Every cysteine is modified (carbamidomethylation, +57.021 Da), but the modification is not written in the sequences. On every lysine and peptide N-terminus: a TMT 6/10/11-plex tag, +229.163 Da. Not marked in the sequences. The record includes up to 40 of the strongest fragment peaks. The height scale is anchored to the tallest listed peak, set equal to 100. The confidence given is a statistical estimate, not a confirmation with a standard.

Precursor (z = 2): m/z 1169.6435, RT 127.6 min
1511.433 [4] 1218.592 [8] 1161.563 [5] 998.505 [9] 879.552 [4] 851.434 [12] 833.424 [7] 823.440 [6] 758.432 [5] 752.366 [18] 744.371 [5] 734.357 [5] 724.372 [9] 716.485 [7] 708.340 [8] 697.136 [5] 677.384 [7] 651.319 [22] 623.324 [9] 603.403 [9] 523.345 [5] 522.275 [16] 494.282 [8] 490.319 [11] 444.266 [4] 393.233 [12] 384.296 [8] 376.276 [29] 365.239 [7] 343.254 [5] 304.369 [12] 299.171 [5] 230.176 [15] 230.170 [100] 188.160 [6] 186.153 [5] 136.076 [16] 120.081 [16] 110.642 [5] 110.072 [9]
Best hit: YEETVFYGLQYILNK, 99%
Modifications: only the fixed ones | Molecular formula: C106[13C]8H170N20[15N]2O30 | Precursor error: +2.7 ppm | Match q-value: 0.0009 | Source protein: Nicotinamide phosphoribosyltransferase (NAMPT, P43490) | Location: 54-68 | Species: Homo sapiens | Order not shown by the fragments: L9-Q10
Identified fragments:
Imm-F 120.08
Imm-Y 136.08
tag ion 230.17
int. GLQ 299.17
a(1) 365.24
y(1) 376.28
b(1) 393.23
y(2) 490.32
a(2) 494.28
b(2) 522.28
y(3) 603.40
a(3) 623.32
b(3) 651.32
y(4) 716.49
a(4) 724.37
b(4)-H2O 734.36
b(4) 752.37
a(5) 823.44
b(5)-H2O 833.42
b(5) 851.43
y(5) 879.55
b(6) 998.51
b(7) 1161.56
b(8) 1218.59

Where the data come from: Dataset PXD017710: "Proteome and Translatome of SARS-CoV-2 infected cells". The analysed material came from Homo sapiens. The sample: run type: fraction series; material: cells; fraction: 7. Enzymatic digestion was performed using trypsin. The fragmentation method was HCD, and the measurements were made on Q Exactive HF.